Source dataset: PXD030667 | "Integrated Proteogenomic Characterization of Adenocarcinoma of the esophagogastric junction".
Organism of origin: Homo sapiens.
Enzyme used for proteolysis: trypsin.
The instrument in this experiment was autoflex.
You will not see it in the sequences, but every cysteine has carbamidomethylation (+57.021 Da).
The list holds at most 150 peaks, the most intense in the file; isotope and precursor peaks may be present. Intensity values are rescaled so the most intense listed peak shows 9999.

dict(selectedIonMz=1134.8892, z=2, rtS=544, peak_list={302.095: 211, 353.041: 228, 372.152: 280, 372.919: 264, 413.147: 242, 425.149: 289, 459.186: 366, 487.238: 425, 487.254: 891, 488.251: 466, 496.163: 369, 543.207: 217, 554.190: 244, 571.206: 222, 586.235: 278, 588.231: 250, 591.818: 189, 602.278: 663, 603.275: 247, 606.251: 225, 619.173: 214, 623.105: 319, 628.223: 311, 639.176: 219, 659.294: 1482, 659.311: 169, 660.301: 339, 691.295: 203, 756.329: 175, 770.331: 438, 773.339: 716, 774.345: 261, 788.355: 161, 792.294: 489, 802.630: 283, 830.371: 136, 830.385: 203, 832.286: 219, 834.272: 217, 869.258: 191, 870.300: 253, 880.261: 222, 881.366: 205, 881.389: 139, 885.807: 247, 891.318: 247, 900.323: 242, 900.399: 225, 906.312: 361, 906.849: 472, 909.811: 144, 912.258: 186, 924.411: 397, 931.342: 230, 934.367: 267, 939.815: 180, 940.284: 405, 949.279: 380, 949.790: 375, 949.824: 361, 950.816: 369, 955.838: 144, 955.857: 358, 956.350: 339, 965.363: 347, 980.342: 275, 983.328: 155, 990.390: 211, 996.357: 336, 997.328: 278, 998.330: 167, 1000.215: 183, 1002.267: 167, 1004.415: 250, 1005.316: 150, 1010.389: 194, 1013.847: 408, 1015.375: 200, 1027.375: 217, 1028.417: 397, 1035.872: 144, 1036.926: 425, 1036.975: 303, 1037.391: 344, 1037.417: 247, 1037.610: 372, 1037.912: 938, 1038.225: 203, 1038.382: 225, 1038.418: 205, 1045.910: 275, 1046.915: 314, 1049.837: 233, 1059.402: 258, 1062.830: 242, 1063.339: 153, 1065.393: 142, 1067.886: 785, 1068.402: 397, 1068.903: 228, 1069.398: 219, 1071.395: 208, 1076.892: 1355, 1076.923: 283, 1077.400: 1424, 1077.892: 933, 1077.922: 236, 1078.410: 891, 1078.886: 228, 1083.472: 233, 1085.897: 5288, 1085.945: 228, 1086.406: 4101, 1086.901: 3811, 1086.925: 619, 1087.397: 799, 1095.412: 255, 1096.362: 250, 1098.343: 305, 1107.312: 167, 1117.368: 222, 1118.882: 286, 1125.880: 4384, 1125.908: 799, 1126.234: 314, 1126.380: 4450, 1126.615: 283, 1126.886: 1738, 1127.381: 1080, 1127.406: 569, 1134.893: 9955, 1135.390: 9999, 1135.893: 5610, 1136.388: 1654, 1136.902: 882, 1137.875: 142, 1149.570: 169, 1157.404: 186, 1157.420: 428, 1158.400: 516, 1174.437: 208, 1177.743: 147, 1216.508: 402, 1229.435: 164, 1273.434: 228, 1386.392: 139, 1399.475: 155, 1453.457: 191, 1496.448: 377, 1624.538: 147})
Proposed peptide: ENQSEGKGS[+79.9663]DS[+79.9663]DSEGDNPEK [low, 60%]; alternatively ENQSEGKGS[+79.9663]DSDS[+79.9663]EGDNPEK [very low, 35%]
Protein match: Vacuolar protein sorting-associated protein 4A (VPS4A, Q9UN37); Position in protein: 87-106; Species: Homo sapiens; Precursor neutral mass: 2267.764 Da
Fragment annotation under the best match: 487.254 = y4, 602.278 = y5, 659.294 = y6, 788.355 = y7, 990.390 = y9, 1157.404 = y10, 1496.448 = y13, 1624.538 = y14, 372.152 = b3, 459.186 = b4, 588.231 = b5, 773.339 = b7, 830.371 = b8, 834.272 = b15²⁺, 997.328 = b18²⁺, 770.331 = y7-H2O, 1059.402 = y10-H3PO4, 1174.437 = y11-H3PO4, 792.294 = y15-H3PO4²⁺, 832.286 = y15-H2O²⁺, 900.323 = y17-H3PO4²⁺, 571.206 = b5-NH3, 628.223 = b6-NH3, 756.329 = b7-NH3, 980.342 = b9-NH3, 940.284 = b17-NH3²⁺, 1085.897 = prec-H3PO4²⁺, 1125.880 = prec-H2O²⁺, 1134.893 = prec²⁺, 660.301 = y6 isotope, 774.345 = b7 isotope, 1086.406 = prec-H3PO4²⁺ isotope, 1086.901 = prec-H3PO4²⁺ 2nd isotope, 1087.397 = prec-H3PO4²⁺ 3rd isotope, 1126.380 = prec-H2O²⁺ isotope, 1126.886 = prec-H2O²⁺ 2nd isotope, 1127.381 = prec-H2O²⁺ 3rd isotope, 1135.390 = prec²⁺ isotope, 1135.893 = prec²⁺ 2nd isotope, 1136.388 = prec²⁺ 3rd isotope